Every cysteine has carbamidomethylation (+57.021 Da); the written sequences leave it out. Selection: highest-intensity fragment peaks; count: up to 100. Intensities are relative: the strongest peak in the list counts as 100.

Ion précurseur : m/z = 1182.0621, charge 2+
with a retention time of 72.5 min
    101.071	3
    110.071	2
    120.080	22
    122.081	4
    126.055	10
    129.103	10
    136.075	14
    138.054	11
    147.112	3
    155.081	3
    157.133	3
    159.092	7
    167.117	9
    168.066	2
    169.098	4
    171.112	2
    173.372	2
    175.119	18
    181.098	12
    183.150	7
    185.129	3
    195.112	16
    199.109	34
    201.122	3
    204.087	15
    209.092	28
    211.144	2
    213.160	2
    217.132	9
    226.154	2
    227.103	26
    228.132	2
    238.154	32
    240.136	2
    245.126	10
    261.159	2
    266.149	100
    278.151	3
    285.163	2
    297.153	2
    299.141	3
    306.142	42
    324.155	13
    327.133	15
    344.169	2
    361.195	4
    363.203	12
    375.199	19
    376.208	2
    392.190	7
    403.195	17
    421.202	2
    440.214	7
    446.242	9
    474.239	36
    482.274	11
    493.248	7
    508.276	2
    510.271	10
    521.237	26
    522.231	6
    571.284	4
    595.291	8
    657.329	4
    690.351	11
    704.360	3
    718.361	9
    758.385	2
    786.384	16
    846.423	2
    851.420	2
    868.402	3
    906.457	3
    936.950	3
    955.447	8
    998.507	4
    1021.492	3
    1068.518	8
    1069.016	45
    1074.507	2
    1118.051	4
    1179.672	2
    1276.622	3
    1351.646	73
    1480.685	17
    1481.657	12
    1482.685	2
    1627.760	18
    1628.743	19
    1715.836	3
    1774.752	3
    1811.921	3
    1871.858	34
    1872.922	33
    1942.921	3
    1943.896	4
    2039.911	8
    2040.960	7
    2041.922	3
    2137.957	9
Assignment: EPPPAPFFEPGELSSWSFWR, probability 99%
Mods: none
Elemental formula: C115H151N25O30
Precursor error: +1.6 ppm
Share of listed intensity explained: 62%
Bonds covered: 14 of 19
Protein's organism: Arabidopsis thaliana
Order not shown by the fragments: E1-P2, P6-F7, P10-E12, S15-W16
Assignments: 266.149 is PPA internal; 1351.646 is y11; 1069.016 is y18(2+); 306.142 is b3-18; 474.239 is b5-18; 199.109 is a2; 1871.858 is y15; 209.092 is b2-18; 521.237 is PFFE internal; 227.103 is b2; 120.080 is immonium F; 1627.760 is y13; 175.119 is y1; 1480.685 is y12; 403.195 is b4-18; 195.112 is PP internal; 324.155 is b3; 363.203 is PPPA internal; 510.271 is PPAPF internal; 245.126 is PF internal; 718.361 is b7-18; 217.132 is PF-28 internal; 167.117 is PP-28 internal; 595.291 is y4; 955.447 is y7; 1068.518 is y8; 159.092 is immonium W; 571.284 is b6-18; 169.098 is PA internal; 361.195 is y2; 1942.921 is y16; 868.402 is y6; 155.081 is PG internal; 201.122 is LS internal; 421.202 is b4; 344.169 is y2-17; 508.276 is y3

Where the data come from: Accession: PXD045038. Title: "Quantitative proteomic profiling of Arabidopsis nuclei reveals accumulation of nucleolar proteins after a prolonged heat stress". The biological material was derived from Arabidopsis thaliana. Recorded for this sample: strain: Col-0; material: seedling nuclei; time: 15-day-old seedlings; medium: MS medium with 1% sucrose; extract: nuclear protein extract. The peptides result from digestion with trypsin. Which instrument? Q Exactive Plus.